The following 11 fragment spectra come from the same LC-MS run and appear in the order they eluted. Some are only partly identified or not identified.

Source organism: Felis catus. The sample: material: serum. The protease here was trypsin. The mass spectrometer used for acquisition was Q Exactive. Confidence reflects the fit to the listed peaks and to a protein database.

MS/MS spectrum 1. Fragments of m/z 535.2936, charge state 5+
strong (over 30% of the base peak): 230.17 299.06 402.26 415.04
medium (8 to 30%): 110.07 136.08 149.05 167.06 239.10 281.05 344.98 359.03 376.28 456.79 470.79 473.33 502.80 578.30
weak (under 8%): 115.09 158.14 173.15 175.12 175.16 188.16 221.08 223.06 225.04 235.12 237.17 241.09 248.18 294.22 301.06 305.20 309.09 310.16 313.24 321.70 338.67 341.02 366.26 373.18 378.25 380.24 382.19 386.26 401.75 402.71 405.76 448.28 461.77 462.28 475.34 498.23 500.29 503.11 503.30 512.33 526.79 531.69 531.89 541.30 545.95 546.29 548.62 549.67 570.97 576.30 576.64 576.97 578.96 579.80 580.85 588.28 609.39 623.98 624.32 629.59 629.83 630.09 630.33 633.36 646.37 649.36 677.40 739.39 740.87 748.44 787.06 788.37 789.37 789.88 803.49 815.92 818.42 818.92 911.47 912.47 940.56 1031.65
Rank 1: [TMT6plex]-K[TMT6plex]TDHPPGPK[TMT6plex]PC[Carbamidomethyl]DC[Carbamidomethyl]PK[TMT6plex] + a sodium ion in place of a proton (+21.982 Da) (site open)
Certainty: 90%
Close rivals: none in contention
Measured neutral mass: 2671.432 Da
Fragment annotation:
Imm-H 110.07
whole tag 230.17
y2 2+ 237.17
b1 2+ 294.22
y1 376.28
b3 2+ 402.26
b4-H2O 2+ 461.77
b4-NH3 2+ 462.28
b4 2+ 470.79
y2 473.33
parent-H2O 5+ 531.69
parent-NH3 5+ 531.89
y10 3+ 545.95
y10 3+ isotope 546.29
y11 3+ 578.30
PGPK[TMT6plex] internal 609.39
y12 3+ 623.98
y12 3+ isotope 624.32
y3 633.36
b3 803.49
y10 2+ 818.42
b4 940.56

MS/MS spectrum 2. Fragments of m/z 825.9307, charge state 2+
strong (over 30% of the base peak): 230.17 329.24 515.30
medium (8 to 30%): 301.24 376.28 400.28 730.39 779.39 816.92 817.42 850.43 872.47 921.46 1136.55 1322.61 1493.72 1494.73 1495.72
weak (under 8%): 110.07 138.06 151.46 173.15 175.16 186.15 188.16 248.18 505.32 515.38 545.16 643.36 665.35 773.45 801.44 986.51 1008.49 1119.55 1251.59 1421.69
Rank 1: [TMT6plex]-VADQSAANC[Carbamidomethyl]EK[TMT6plex]
Certainty: 99%
Close rivals: none in contention
Chemical formula: C62[13C]8H117N17[15N]2O24S
Error: +1.2 ppm
Measured neutral mass: 1649.847 Da
Fragment annotation:
whole tag 230.17
a1 301.24
b1 329.24
y1 376.28
b2 400.28
y2 505.32
b3 515.30
b4 643.36
y3 665.35
b5 730.39
y4 779.39
b6 801.44
parent-H2O 2+ 816.92
parent-NH3 2+ 817.42
y5 850.43
b7 872.47
y6 921.46
b8 986.51
y7 1008.49
y8-NH3 1119.55
y8 1136.55
y9 1251.59
y10 1322.61

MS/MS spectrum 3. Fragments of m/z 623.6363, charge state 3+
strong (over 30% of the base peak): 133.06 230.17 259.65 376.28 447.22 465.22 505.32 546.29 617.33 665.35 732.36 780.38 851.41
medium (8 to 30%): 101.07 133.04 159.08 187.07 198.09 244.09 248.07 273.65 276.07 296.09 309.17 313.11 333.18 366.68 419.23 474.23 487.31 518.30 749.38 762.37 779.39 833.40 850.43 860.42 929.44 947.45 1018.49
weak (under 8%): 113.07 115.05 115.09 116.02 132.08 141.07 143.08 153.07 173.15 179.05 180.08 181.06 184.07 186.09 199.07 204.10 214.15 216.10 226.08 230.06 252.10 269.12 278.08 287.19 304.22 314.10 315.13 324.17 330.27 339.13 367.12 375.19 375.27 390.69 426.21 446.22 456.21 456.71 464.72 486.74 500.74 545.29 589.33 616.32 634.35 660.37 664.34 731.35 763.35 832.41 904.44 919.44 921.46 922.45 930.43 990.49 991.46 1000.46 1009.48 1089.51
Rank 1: [TMT6plex]-GC[Carbamidomethyl]VADQSAAN[Deamidated]C[Carbamidomethyl]EK[TMT6plex]
Certainty: 99%
Close rivals: none in contention
Chemical formula: C69[13C]8H127N19[15N]2O28S2
Error: +3.2 ppm
Measured neutral mass: 1867.887 Da
Fragment annotation:
Imm-Q 101.07
AA-CO internal 115.09
Imm-C(cam) 133.04
SA-H2O internal 141.07
AA internal 143.08
SA internal 159.08
AD internal 187.07
QS-H2O internal 198.09
QS internal 216.10
whole tag 230.17
DQ internal 244.09
N[Deamidated]C[Carbamidomethyl]-CO internal 248.07
N[Deamidated]C[Carbamidomethyl] internal 276.07
b1 287.19
ADQ internal 315.13
y3-H2O 2+ 324.17
y3 2+ 333.18
y1 376.28
y4 2+ 390.69
a2 419.23
y5 2+ 426.21
b2 447.22
y2-H2O 487.31
y2 505.32
a3 518.30
b3 546.29
a4 589.33
b4 617.33
y3 665.35
b5 732.36
y4-H2O 762.37
y4-NH3 763.35
y4 780.38
y5-H2O 833.40
y5 851.41
b6 860.42
y6-H2O 904.44
y6 922.45
b7-H2O 929.44
b7-NH3 930.43
b7 947.45
a8 990.49
y7 1009.48
b8 1018.49

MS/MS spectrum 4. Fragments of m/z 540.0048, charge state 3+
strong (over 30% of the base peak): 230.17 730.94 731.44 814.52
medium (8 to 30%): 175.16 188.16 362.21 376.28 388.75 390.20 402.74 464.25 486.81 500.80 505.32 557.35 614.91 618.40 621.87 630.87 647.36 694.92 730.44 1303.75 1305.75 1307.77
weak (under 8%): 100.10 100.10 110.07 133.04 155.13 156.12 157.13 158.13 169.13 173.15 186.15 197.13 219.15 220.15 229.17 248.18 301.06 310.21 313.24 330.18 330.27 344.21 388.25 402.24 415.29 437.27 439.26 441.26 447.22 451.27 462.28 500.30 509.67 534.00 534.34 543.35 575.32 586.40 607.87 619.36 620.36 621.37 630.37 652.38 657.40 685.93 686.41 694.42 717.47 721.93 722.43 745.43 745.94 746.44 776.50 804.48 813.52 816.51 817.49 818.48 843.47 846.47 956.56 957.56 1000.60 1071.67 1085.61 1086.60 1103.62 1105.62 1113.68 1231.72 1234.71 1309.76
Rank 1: [TMT6plex]-C[Carbamidomethyl]GK[TMT6plex]PVLEK[TMT6plex]
Certainty: 99%
Close rivals: none in contention
Chemical formula: C64[13C]12H131N14[15N]3O18S
Error: +2.1 ppm
Measured neutral mass: 1616.993 Da
Fragment annotation:
Imm-C(cam) 133.04
whole tag 230.17
PVL internal 310.21
a1 362.21
y1 376.28
b1 390.20
b3 2+ 402.74
PVLE internal 439.26
b2 447.22
b4 2+ 451.27
b5 2+ 500.80
y2 505.32
parent-H2O 3+ 534.00
parent-H2O 3+ isotope 534.34
b6 2+ 557.35
y6 2+ 586.40
y7 2+ 614.91
y3 618.40
b7 2+ 621.87
y4 717.47
b3 804.48
y5 814.52
b5 1000.60
b6 1113.68

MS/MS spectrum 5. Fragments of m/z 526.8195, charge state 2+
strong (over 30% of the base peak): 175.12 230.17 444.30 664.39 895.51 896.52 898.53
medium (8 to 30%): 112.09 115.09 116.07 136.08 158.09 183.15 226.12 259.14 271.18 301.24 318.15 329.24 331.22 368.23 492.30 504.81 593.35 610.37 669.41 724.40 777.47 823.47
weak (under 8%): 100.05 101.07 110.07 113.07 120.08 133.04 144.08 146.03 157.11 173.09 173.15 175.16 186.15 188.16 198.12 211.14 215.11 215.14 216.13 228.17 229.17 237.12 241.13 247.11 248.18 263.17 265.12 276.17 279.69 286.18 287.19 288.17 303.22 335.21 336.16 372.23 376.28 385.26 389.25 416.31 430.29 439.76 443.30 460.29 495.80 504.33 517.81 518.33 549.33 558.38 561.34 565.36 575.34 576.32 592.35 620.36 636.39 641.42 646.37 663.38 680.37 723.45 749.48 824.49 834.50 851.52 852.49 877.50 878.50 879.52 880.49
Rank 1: [TMT6plex]-VYTALTR
Certainty: 99%
Close rivals: none in contention
Chemical formula: C45[13C]4H82N11[15N]O13
Error: +1.5 ppm
Measured neutral mass: 1051.624 Da
Fragment annotation:
Imm-R-NH3 112.09
Imm-Y 136.08
y1-H2O 157.11
y1-NH3 158.09
y1 175.12
whole tag 230.17
y2-NH3 259.14
y2 276.17
TAL internal 286.18
a1 301.24
YTA-H2O internal 318.15
b1 329.24
YTA internal 336.16
y3-NH3 372.23
y3 389.25
y4 460.29
b2 492.30
parent-H2O 2+ 517.81
y5 561.34
a3 565.36
b3-H2O 575.34
b3 593.35
a4 636.39
b4-H2O 646.37
b4 664.39
y6 724.40
a5 749.48
b5 777.47

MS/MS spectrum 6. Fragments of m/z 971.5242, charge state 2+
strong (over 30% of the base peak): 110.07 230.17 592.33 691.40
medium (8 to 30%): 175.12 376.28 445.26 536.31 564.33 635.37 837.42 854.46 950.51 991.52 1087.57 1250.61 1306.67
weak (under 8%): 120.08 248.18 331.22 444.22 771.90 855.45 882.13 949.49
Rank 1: [TMT6plex]-TNFVYHLSDVC[Carbamidomethyl]K[TMT6plex] at M+1
Certainty: 99%
Close rivals: none in contention
Chemical formula: C82[13C]8H139N19[15N]2O24S
Measured neutral mass: 1941.034 Da (M+1 peak)
Fragment annotation:
Imm-H 110.07
Imm-F 120.08
whole tag 230.17
b1 331.22
y1 376.28
b2 445.26
y2 536.31
a3 564.33
b3 592.33
y3 635.37
b4 691.40
y5 837.42
b5 854.46
y6 950.51
b6 991.52
y7 1087.57
b9 1306.67

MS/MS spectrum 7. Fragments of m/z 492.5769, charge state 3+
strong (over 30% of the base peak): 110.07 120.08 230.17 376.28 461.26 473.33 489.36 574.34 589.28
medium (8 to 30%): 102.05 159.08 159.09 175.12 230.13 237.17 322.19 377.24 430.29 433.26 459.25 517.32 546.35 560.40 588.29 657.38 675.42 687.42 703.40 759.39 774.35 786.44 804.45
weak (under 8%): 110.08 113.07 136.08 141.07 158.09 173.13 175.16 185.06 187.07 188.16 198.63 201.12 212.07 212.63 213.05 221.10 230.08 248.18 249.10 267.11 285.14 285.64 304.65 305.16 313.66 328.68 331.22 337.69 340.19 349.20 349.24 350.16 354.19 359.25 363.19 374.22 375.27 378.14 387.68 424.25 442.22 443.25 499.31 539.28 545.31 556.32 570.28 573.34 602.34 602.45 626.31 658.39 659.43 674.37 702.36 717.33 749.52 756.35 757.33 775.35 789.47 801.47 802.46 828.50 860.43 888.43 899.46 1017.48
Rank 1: [TMT6plex]-FN[Ammonia-loss]DLGEEHFR
Certainty: 75%
Close rivals: something else (25%)
Measured neutral mass: 1474.709 Da
Fragment annotation:
Imm-E 102.05
Imm-H 110.07
Imm-F 120.08
y1-NH3 158.09
y1 175.12
y3 2+ 230.13
whole tag 230.17
y4-H2O 2+ 285.64
y2-NH3 305.16
y2 322.19
a1 349.24
y5-H2O 2+ 350.16
b1 377.24
y6 2+ 387.68
y3-NH3 442.22
y3 459.25
y4-H2O 570.28
y4 588.29
b3 589.28
a4 674.37
b4 702.36
y5 717.33
y6-H2O 756.35
y6-NH3 757.33
b5 759.39
y6 774.35
a6 860.43
b6 888.43
b7 1017.48

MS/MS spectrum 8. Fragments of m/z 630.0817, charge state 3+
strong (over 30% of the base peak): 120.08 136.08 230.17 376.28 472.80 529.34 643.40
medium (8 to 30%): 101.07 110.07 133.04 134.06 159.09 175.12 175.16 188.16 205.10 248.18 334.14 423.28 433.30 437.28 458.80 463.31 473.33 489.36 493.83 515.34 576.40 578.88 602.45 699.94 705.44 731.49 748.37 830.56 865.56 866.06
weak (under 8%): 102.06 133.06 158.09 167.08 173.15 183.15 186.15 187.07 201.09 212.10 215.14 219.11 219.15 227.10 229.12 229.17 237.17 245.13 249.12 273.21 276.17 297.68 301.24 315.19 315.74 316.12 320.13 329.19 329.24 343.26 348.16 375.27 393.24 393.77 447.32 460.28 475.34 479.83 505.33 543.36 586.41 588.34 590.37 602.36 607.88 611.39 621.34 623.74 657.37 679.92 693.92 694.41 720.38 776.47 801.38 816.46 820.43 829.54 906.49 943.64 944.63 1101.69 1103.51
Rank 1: [TMT6plex]-IK[TMT6plex]QTREALIK[TMT6plex] at M+1
Certainty: 90%
Close rivals: none in contention
Chemical formula: C77[13C]12H158N19[15N]3O21
Measured neutral mass: 1887.223 Da (M+1 peak)
Fragment annotation:
Imm-Q 101.07
Imm-E 102.06
whole tag 230.17
b1 343.26
y1 376.28
y6 2+ 479.83
y2 489.36
b5 2+ 543.36
y3 602.45
b6 2+ 607.88
parent-H2O 3+ 623.74
b7 2+ 643.40
b8 2+ 699.94

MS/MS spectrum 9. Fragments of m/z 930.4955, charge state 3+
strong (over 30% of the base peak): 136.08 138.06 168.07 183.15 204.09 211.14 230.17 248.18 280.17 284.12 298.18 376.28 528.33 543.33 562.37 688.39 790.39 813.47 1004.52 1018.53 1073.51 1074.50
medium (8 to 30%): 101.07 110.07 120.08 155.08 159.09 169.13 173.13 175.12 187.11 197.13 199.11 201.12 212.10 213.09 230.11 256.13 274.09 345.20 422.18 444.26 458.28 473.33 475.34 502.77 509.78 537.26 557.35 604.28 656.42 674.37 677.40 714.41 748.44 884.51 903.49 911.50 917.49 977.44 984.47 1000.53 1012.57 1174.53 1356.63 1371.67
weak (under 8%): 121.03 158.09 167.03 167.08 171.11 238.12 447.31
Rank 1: [TMT6plex]-GLQWLAYISTGGHTYYADSVK[TMT6plex] at M+1
Certainty: 90%
Close rivals: none in contention
Chemical formula: C124[13C]8H196N28[15N]2O36
Measured neutral mass: 2788.465 Da (M+1 peak)
Fragment annotation:
Imm-Q 101.07
Imm-H 110.07
Imm-Y 136.08
Imm-W 159.09
whole tag 230.17
y1 376.28
y2 475.34
b3 528.33
y3 562.37
y4 677.40
b4 714.41
y5 748.44
y6 911.50
Likely co-fragmented peptide: [TMT6plex]-DIVMTQTPLSLSVTPGEPASISC[Carbamidomethyl]R (3+), giving y1 175.12, y3 422.18, b2 458.28, b3 557.35, b4 688.39, y7 790.39, b6 917.49, y10 1073.51

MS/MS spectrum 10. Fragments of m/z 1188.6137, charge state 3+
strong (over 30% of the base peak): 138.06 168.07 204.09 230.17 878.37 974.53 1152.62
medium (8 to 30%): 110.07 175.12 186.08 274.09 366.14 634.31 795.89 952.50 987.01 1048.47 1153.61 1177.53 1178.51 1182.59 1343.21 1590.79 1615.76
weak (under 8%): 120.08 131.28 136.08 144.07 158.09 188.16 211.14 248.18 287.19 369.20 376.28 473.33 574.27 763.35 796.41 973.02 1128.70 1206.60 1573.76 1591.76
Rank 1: [TMT6plex]-GMTDEDGLEPIIDK[TMT6plex]PPEDSLPLEMLGHR at M+1
Certainty: 90%
Close rivals: none in contention
Chemical formula: C149[13C]8H254N36[15N]2O51S2
Measured neutral mass: 3562.819 Da (M+1 peak)
Fragment annotation:
Imm-H 110.07
y1-NH3 158.09
y1 175.12
PI internal 211.14
whole tag 230.17
b1 287.19
y3 369.20
b4 634.31
b5 763.35
y14 2+ 795.89
b6 878.37
y8 952.50
y15 2+ 974.53
b14 2+ 987.01
b8 1048.47
y10 1152.62
b9 1177.53
parent-NH3 3+ 1182.59
y22 2+ 1343.21
y14-NH3 1573.76
y14 1590.79
b13 1615.76

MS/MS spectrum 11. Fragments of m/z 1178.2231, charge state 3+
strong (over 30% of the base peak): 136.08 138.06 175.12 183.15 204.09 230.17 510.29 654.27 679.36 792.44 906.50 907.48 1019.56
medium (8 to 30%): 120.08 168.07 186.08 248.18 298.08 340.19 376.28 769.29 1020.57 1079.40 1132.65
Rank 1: [TMT6plex]-TAGYGINILGM[Oxidation]DPLSTPFDNEFYN[Deamidated]GFC[Carbamidomethyl]DR at M+2
Certainty: 85%
Close rivals: something else (15%)
Chemical formula: C154[13C]4H229N36[15N]O51S2
Measured neutral mass: 3531.647 Da (M+2 peak)
Fragment annotation:
Imm-F 120.08
Imm-Y 136.08
y1 175.12
whole tag 230.17
y5 654.27
b5 679.36
y6 769.29
b6 792.44
b7 906.50
b8 1019.56
b9 1132.65